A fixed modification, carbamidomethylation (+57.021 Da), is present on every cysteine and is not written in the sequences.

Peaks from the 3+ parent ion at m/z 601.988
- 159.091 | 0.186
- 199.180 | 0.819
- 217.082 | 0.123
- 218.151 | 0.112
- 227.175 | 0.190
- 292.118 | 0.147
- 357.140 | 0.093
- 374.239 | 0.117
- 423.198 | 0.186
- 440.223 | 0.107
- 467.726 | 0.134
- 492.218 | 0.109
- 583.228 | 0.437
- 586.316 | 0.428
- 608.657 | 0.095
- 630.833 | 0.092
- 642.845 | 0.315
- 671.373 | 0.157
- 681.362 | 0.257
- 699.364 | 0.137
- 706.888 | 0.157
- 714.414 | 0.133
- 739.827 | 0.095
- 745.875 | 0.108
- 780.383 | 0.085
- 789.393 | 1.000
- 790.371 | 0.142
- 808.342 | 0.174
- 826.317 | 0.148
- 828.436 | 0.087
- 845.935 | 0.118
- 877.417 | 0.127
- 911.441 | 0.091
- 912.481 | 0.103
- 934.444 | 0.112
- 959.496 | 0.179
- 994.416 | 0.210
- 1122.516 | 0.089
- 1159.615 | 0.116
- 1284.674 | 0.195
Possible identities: {"LISETTSICKPEQVAK": 0.99}
Calculated monoisotopic mass: 1802.9448 Da
Backbone bonds with an ion: 9 of 15
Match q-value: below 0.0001
Order not shown by the fragments: S7-I8, C9-K10, P11-V14, A15-K16
Peak assignments: y(2)+ at 218.151; y(6)+ at 671.373; y(8)+ at 959.496; y(10)+ at 1159.615; y(11)++ at 630.833; y(12)++ at 681.362; y(13)++ at 745.875; y(14)++ at 789.393; y(15)++ at 845.935; b(2)+ at 227.175; y(14)-H2O++ at 780.383; a(2)+ at 199.180; int(SE) at 217.082

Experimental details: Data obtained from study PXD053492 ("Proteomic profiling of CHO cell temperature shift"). The analysed material came from Cricetulus griseus. Conditions of this sample: strain: CHO-K1 (monoclonal antibody producing); material: cells; medium: SFM-II; treatment: temperature shift to 31 °C. The digest was prepared with trypsin. MS instrument: Orbitrap Eclipse | fragmentation: HCD.